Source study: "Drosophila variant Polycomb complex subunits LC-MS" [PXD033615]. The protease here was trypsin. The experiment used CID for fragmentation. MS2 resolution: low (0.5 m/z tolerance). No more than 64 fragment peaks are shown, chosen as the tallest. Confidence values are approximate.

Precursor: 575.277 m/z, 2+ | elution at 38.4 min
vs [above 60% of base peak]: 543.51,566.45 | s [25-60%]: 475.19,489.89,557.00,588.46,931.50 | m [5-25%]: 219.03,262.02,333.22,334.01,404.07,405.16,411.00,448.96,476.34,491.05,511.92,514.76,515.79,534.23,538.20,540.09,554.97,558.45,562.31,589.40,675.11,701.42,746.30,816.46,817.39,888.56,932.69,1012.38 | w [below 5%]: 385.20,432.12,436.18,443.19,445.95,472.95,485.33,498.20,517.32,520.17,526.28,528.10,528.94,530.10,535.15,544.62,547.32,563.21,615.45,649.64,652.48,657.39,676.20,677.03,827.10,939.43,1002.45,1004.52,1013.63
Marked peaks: 262.02 y2 +DK, 333.22 y3 +A, 404.07 y4 +A, 475.19 y5 +A, 588.46 y6 +L, 701.42 y7 +L, 816.46 y8 +D, 931.50 y9 +D, 1002.45 y10 +A, 219.03 b2 +M[+15.9949]A, 448.96 b4 +DD, 562.31 b5 +L, 746.30 b7 +LA, 817.39 b8 +A, 888.56 b9 +A, 657.39 b6-H2O, 534.23 a5, 566.45 p-H2O++, 405.16 y4 13C, 476.34 y5 13C, 563.21 b5 13C, 589.40 y6 13C, 932.69 y9 13C
Matches:
* M[+15.9949]ADDLLAAADK (confidence 99%)
Mods: oxidation on M1
Calculated mass: 1148.5383 Da
Matched intensity: 49%
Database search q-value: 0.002
Precursor neutral mass: 1148.539 Da